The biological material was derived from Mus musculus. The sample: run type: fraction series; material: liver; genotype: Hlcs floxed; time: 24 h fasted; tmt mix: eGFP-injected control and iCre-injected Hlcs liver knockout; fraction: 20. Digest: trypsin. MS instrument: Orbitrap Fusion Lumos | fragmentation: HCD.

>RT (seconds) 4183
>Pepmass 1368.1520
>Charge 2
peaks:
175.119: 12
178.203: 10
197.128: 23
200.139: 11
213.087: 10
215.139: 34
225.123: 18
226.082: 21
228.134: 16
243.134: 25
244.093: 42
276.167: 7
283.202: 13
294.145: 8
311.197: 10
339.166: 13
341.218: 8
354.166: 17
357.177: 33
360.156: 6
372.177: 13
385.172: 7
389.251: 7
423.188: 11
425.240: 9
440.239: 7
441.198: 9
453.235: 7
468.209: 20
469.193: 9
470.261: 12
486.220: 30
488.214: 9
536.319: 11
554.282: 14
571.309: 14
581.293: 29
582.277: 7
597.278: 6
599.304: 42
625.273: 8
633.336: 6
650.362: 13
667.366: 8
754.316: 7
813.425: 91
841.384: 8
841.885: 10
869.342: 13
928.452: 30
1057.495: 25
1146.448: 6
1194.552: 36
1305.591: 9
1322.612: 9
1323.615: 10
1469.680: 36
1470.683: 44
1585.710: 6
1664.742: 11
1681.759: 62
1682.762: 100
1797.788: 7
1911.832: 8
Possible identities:
1. EIENLILNDPDFQHEDYNFLTR (very strong)
Modifications: none
Calculated mass: 2734.2875 Da
Intensity explained: 85%
Backbone bonds with an ion: 16 of 21
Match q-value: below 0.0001
Residues whose order the peaks leave open: E1-I2, I6-D9, P10-D11
Fragment matches:
175.119	y1
276.167	y2
389.251	y3
536.319	y4
650.362	y5
813.425	y6
928.452	y7
1057.495	y8
1194.552	y9
1322.612	y10
1469.680	y11
1681.759	y13
841.384	y13++
243.134	b2
372.177	b3
486.220	b4
599.304	b5
633.336	y5-NH3
1305.591	y10-NH3
1664.742	y13-NH3
225.123	b2-H2O
354.166	b3-H2O
468.209	b4-H2O
469.193	b4-NH3
581.293	b5-H2O
582.277	b5-NH3
215.139	a2
571.309	a5
200.139	internal NL-CO
213.087	internal DP
226.082	internal EN-H2O
228.134	internal NL
244.093	internal EN
339.166	internal IEN-H2O
341.218	internal NLI
357.177	internal IEN
360.156	internal PDF
470.261	internal IENL
488.214	internal PDFQ
625.273	internal PDFQH
754.316	internal PDFQHE
841.885	y13++ isotope
1323.615	y10 isotope
1470.683	y11 isotope
1682.762	y13 isotope